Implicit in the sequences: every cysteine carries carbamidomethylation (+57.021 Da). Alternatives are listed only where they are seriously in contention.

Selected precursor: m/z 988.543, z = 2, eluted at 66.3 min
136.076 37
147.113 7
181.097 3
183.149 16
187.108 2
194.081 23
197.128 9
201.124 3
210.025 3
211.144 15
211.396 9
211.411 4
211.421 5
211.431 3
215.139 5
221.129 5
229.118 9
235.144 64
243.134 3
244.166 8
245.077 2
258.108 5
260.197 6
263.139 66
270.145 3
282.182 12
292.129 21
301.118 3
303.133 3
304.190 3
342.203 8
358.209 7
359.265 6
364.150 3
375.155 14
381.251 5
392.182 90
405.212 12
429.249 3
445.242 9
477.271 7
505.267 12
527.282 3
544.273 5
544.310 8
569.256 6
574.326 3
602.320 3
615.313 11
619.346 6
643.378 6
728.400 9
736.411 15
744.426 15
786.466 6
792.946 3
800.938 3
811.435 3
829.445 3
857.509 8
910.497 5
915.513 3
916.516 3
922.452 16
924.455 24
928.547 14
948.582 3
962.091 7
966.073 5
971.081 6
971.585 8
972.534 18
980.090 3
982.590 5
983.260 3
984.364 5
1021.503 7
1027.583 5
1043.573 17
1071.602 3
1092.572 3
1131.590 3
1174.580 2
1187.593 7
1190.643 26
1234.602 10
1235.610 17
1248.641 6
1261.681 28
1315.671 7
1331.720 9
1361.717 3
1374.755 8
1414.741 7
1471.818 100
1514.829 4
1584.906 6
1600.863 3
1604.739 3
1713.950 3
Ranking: {"YVELPIAFDAITVVSNPK": 0.99}
Intensity explained: 64%
Bonds covered: 16 of 17
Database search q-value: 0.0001
Annotated peaks:
y1 147.113
y2 244.166
y3 358.209
y4 445.242
y5 544.310
y6 643.378
y7 744.426
y8 857.509
y9 928.547
y10 1043.573
y11 1190.643
y12 1261.681
y13 1374.755
y14 1471.818
y14 2+ 736.411
y15 1584.906
y16 1713.950
b2 263.139
b3 392.182
b4 505.267
b5 602.320
y5-NH3 527.282
b15-H2O 1600.863
a2 235.144
a4 477.271
a5 574.326
int LP-CO 183.149
int VS 187.108
int IT-H2O 197.128
int TV 201.124
int LP 211.144
int IT 215.139
int VE 229.118
int EL 243.134
int PIA 282.182
int VEL 342.203
int PIAF 429.249
int PIAFD 544.273
int PIAFDA 615.313
imm. Y 136.076

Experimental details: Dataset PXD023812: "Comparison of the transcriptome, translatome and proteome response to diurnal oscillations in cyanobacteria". Sample: Synechocystis sp. PCC 6803 substr. GT-I. Experimental condition: strain: PCC 6803 substrain GT-I; material: cells; medium: BG-11; setting: turbidostat photobioreactor, artificial day-night light regime, 7% CO2. The protease here was trypsin. Peptides were fragmented with HCD and the spectra were recorded on Q Exactive HF.